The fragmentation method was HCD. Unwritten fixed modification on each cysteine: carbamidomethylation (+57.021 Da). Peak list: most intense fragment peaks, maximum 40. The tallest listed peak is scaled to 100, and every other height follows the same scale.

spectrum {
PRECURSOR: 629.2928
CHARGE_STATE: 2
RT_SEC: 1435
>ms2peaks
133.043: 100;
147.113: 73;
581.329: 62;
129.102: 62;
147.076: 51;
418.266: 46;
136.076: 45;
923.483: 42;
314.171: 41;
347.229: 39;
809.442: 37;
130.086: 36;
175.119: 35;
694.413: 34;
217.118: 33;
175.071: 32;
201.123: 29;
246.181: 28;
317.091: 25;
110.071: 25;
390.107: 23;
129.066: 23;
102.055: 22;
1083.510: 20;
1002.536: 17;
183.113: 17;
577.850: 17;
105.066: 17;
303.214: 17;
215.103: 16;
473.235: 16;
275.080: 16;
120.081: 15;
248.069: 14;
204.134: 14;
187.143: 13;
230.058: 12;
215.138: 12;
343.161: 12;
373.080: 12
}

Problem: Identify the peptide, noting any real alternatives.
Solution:
1. SSCNDLYATVK	0.99

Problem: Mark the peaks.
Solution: 129.102 = y1-18, 130.086 = y1-17, 133.043 = imm(C(cam)), 136.076 = imm(Y), 147.076 = a2, 147.113 = y1, 175.071 = b2, 183.113 = internal TV-18, 201.123 = internal TV, 230.058 = internal SC-18, 246.181 = y2, 248.069 = internal SC, 275.080 = internal CN, 317.091 = b3-18, 343.161 = internal NDL, 347.229 = y3, 390.107 = internal CND, 418.266 = y4, 581.329 = y5, 694.413 = y6, 809.442 = y7, 923.483 = y8, 1083.510 = y9